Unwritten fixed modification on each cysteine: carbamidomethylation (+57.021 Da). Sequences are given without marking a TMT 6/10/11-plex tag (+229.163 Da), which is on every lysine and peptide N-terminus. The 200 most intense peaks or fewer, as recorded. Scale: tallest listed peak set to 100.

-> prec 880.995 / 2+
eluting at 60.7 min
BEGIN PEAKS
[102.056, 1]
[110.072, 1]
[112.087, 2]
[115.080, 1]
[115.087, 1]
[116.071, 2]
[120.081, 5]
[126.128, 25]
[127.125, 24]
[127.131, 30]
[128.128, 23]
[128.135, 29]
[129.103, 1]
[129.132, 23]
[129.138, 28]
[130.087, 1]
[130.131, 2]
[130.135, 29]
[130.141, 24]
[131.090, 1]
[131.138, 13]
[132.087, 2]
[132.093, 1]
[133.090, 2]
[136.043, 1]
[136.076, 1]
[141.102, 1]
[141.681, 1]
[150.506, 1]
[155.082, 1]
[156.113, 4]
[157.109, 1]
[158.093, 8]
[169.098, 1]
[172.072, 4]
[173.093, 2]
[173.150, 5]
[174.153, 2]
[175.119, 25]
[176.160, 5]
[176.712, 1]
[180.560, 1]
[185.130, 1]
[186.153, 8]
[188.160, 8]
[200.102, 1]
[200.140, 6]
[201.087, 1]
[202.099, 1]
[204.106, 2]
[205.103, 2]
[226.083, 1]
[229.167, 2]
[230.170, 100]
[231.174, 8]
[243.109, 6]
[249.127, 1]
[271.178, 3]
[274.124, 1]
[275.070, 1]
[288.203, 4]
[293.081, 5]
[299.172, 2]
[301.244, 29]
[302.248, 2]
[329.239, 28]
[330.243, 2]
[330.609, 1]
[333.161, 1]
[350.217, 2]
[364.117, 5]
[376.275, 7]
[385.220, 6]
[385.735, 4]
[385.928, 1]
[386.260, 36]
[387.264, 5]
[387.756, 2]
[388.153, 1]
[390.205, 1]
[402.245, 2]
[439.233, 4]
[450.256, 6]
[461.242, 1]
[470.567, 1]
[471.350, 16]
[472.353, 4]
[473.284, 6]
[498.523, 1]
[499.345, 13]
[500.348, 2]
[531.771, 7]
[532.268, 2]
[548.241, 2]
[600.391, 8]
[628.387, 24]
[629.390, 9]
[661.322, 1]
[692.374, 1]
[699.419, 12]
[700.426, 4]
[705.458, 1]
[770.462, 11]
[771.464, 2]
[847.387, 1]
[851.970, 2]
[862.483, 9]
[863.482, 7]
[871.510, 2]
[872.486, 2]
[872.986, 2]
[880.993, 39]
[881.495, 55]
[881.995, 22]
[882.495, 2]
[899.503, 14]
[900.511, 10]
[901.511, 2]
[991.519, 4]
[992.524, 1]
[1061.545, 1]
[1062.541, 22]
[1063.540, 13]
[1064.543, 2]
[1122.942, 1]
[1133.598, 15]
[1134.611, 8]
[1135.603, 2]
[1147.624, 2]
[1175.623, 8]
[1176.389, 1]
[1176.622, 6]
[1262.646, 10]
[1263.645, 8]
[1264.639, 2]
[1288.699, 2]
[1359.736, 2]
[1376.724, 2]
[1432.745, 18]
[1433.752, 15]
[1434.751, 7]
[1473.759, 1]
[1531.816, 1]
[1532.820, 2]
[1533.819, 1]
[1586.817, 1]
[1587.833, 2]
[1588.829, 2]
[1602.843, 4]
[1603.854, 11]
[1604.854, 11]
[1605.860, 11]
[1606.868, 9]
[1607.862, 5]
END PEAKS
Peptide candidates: {"VGIEAAEM(diox)LLANLR": 0.90}
Modifications: dioxidation on M8
Elemental formula: C73[13C]4H134N19[15N]O24S
Calculated mass: 1759.9705 Da
Bonds covered: 13 of 13
Measured neutral mass: 1759.975 Da
Order not shown by the fragments: none
Peak labels: intact tag at 230.170, precursor++ isotope at 881.495, precursor++ at 880.993, b2 at 386.260, tag reporter at 127.131, tag reporter at 130.135, tag reporter at 128.135, a1 at 301.244, b1 at 329.239, tag reporter at 129.138, tag reporter at 126.128, y1 at 175.119, tag reporter at 130.141, b4 at 628.387, tag reporter at 127.125, tag reporter at 128.128, tag reporter at 129.132, b8 at 1062.541, precursor++ 2nd isotope at 881.995, y13 at 1432.745, a3 at 471.350, y13 isotope at 1433.752, y10 at 1133.598, b7 at 899.503, b3 at 499.345, b8 isotope at 1063.540, tag reporter at 131.138, b5 at 699.419, b6 at 770.462, b7 isotope at 900.511, y11 at 1262.646, y7 at 862.483, b4 isotope at 629.390, a4 at 600.391, y10 isotope at 1134.611, y1-NH3 at 158.093, b9 at 1175.623, intact tag isotope at 231.174, y11 isotope at 1263.645, y13 2nd isotope at 1434.751, y7 isotope at 863.482, y3-NH3 at 385.220, y4 at 473.284, b9 isotope at 1176.622, int(EM(diox)) at 293.081, b2 isotope at 387.264, int(AEM(diox)) at 364.117, b5 isotope at 700.426, y2 at 288.203, a3 isotope at 472.353, y8 at 991.519, y2-NH3 at 271.178, a7 at 871.510, b8 2nd isotope at 1064.543, int(LAN) at 299.172, precursor++ 3rd isotope at 882.495, b3 isotope at 500.348, a1 isotope at 302.248, b1 isotope at 330.243, immonium R-NH3 at 112.087, b10 at 1288.699, a9 at 1147.624, precursor-NH3++ isotope at 872.986, y3 at 402.245, tag reporter at 130.131, b6 isotope at 771.464, int(EA-CO) at 173.093, b7 2nd isotope at 901.511, precursor-NH3++ at 872.486, b11 at 1359.736, y11 2nd isotope at 1264.639, y8 isotope at 992.524, int(LA) at 185.130, immonium E at 102.056, int(M(diox)LLA) at 461.242, int(EM(diox)-H2O) at 275.070, y1-H2O at 157.109, int(M(diox)LL) at 390.205, int(EA) at 201.087

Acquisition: The sample under study is from Mus musculus. Conditions of this sample: strain: C57BL/6 background; material: tibialis anterior muscle; health: mixed: healthy and Duchenne muscular dystrophy models; time: 80 weeks of age; multiplexed genotypes: wild type, mdx, mdx52 (3 mice each); fraction: IEF fraction 49. The peptides result from digestion with trypsin. The mass spectrometer used was Q Exactive, with HCD as the fragmentation method.